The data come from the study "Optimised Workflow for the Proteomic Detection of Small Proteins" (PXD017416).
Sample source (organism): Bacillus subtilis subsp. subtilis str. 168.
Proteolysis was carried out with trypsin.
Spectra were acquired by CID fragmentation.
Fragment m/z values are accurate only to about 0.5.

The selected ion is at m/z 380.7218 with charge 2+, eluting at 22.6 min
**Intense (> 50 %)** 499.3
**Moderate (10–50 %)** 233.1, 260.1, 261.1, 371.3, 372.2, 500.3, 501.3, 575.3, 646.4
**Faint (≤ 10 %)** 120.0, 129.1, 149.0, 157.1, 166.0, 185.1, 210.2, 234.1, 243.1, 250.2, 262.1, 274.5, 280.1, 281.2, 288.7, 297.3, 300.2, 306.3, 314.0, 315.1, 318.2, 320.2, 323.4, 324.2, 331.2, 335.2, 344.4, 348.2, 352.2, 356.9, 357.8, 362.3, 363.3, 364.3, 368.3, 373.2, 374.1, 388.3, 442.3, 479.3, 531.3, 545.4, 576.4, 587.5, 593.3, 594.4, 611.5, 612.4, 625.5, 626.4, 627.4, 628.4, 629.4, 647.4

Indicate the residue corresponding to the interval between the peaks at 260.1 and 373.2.
The residue matching the gap of 113.1 is leucine or isoleucine (L/I), residue mass 113.1.

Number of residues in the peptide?
7 residues.

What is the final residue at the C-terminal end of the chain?
Leucine or isoleucine, L/I.

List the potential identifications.
1. MQIGAKL [95%]

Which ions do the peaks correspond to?
243.1: b(2)-NH3; 260.1: b(2); 331.2: y(3); 373.2: b(3); 388.3: y(4); 501.3: y(5)